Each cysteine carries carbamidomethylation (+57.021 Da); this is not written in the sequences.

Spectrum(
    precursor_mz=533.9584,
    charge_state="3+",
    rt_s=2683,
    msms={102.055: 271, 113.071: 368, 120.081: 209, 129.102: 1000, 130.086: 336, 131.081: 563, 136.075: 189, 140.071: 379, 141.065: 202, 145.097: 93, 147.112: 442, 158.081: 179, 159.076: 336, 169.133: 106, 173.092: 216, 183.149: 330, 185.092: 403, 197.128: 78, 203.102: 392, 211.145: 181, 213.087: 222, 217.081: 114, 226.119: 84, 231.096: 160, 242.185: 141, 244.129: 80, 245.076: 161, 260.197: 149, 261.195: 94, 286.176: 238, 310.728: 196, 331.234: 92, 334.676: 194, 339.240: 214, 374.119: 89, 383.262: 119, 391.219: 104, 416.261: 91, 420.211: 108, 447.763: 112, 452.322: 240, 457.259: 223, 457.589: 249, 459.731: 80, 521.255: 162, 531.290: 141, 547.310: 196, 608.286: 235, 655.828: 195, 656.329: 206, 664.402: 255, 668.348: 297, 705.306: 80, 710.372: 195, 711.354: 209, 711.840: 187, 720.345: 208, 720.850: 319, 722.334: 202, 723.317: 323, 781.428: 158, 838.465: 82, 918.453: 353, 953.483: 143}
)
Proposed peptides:
1. ETPIKIPVNSTGTDK: 0.99
Modifications: none; Calculated monoisotopic mass: 1598.8516 Da; Matched intensity: 39%; Backbone bonds with an ion: 7 of 14; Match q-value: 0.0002; Protein: Maternal embryonic leucine zipper kinase (MELK, Q14680); Location: 477-491; Neutral mass: 1598.853 Da
Labelled peaks: a1+ = 102.055 | y1-H2O+ = 129.102 | y1-NH3+ = 130.086 | y1+ = 147.112 | y3-H2O++ = 173.092 | a2+ = 203.102 | b2-H2O+ = 213.087 | b2+ = 231.096 | y2-H2O+ = 244.129 | PIK internal = 339.240 | y4+ = 420.211 | PIKI internal = 452.322 | y13+++ = 457.259 | y13+++ isotope = 457.589 | y9++ = 459.731 | y5+ = 521.255 | y6+ = 608.286 | b6-H2O+ = 664.402 | y7-NH3+ = 705.306 | y7+ = 722.334 | y9+ = 918.453

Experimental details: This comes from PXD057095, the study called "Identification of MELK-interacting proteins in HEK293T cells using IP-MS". Origin (species): Homo sapiens. Conditions of this sample: strain: HEK293T; material: cell lysate; extract: anti-FLAG immunoprecipitate, 3×FLAG peptide eluate; time: 48 h after transfection. Protease: trypsin. Note that the data were acquired on Q Exactive HF with HCD fragmentation.